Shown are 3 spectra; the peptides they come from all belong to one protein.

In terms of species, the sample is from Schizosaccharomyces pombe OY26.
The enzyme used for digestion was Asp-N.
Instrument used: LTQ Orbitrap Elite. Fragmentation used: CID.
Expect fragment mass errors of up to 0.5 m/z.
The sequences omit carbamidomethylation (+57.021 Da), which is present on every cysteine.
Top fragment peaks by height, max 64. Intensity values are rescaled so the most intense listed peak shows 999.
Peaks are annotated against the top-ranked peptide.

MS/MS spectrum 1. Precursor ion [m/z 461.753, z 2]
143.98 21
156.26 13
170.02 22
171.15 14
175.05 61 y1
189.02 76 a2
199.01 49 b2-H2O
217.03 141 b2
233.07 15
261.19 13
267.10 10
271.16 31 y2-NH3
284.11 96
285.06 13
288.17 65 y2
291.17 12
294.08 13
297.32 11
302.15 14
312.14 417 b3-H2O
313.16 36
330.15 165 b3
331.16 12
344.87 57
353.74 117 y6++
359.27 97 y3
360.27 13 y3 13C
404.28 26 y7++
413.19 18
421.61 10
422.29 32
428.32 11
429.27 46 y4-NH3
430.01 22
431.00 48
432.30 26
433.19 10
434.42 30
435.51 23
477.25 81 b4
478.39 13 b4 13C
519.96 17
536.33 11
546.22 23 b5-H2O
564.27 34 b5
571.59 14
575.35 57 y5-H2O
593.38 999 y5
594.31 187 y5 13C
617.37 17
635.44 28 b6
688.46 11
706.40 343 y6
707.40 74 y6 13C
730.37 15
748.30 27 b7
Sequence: DTLFSAIR (prob. 0.99)

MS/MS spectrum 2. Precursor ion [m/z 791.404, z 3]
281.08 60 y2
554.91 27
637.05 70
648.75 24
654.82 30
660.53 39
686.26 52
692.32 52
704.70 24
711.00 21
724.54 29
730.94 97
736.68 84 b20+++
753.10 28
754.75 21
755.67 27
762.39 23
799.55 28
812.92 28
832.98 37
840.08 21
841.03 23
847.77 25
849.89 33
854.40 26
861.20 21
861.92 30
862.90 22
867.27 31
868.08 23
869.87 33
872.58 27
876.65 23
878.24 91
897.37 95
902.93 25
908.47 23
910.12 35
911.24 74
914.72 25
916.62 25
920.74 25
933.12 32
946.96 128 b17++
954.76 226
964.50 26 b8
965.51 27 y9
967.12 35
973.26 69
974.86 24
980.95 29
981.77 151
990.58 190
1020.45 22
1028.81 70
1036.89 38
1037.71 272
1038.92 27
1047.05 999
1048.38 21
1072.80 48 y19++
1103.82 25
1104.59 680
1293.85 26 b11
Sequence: DLAPLYKYLSENPKTSASIDF (prob. 0.99)

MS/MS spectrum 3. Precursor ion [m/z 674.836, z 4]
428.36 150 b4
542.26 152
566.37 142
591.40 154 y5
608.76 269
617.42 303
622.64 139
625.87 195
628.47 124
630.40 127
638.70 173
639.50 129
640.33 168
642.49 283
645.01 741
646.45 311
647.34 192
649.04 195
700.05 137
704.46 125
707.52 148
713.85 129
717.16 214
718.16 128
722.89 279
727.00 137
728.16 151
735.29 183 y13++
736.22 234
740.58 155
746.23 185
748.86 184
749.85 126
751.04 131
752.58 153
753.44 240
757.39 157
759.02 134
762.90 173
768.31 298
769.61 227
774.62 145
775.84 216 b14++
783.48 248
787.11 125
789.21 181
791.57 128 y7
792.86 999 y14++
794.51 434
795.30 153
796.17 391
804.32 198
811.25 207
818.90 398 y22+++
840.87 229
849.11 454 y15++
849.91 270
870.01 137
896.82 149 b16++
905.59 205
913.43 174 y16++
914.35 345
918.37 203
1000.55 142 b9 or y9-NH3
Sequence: DKAIEDAQELNGEHEILEAMKNKA (prob. 0.99)

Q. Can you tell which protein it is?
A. 26S proteasome regulatory subunit rpn7 (rpn7, Q10335).

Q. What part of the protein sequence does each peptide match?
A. DTLFSAIR (34-41), DLAPLYKYLSENPKTSASIDF (44-64), DKAIEDAQELNGEHEILEAMKNKA (84-107).

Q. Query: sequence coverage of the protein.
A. Covered residues: 53/397 (13%).